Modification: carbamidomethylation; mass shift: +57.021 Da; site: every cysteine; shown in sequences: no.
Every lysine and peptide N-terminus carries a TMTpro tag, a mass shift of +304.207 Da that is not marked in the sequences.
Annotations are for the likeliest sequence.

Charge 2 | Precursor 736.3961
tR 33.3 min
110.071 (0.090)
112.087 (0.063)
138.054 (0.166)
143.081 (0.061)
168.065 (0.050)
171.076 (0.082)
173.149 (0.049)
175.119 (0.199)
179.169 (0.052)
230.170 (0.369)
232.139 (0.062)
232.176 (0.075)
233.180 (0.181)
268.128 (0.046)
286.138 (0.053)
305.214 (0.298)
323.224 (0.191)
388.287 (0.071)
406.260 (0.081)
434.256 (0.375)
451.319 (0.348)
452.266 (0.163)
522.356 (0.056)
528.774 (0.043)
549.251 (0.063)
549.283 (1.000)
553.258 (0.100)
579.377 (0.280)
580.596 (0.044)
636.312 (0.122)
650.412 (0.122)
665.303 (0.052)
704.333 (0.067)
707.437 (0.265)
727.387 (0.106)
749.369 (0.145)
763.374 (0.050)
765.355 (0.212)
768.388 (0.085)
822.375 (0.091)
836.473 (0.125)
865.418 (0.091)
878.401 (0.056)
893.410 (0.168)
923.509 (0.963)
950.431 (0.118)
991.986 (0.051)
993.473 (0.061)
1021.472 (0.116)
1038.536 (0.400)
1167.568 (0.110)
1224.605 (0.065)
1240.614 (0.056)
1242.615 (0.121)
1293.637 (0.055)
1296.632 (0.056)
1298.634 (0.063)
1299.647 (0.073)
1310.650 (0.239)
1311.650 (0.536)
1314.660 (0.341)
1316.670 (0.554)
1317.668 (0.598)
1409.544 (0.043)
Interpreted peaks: 451.319 -> y1 +K | 522.356 -> y2 +A | 579.377 -> y3 +G | 650.412 -> y4 +A | 707.437 -> y5 +G | 836.473 -> y6 +E | 923.509 -> y7 +S | 1038.536 -> y8 +N[Deamidated] | 434.256 -> b1 +E | 549.283 -> b2 +N[Deamidated] | 636.312 -> b3 +S | 765.355 -> b4 +E | 822.375 -> b5 +G | 893.410 -> b6 +A | 950.431 -> b7 +G | 1021.472 -> b8 +A | 406.260 -> a1 | 865.418 -> a6 | 993.473 -> a8 | 727.387 -> p-H2O++ | 305.214 -> tag ion
Call: EN[Deamidated]SEGAGAK [0.99]
Error: -2.4 ppm
Matched intensity: 49%
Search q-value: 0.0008
Protein: Prefoldin subunit 2 (PFDN2, Q9UHV9)
Precursor neutral mass: 1470.778 Da

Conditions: Material from Homo sapiens was analysed. Enzymatic digestion was performed using trypsin. MS instrument: Orbitrap Exploris 480 | fragmentation: HCD.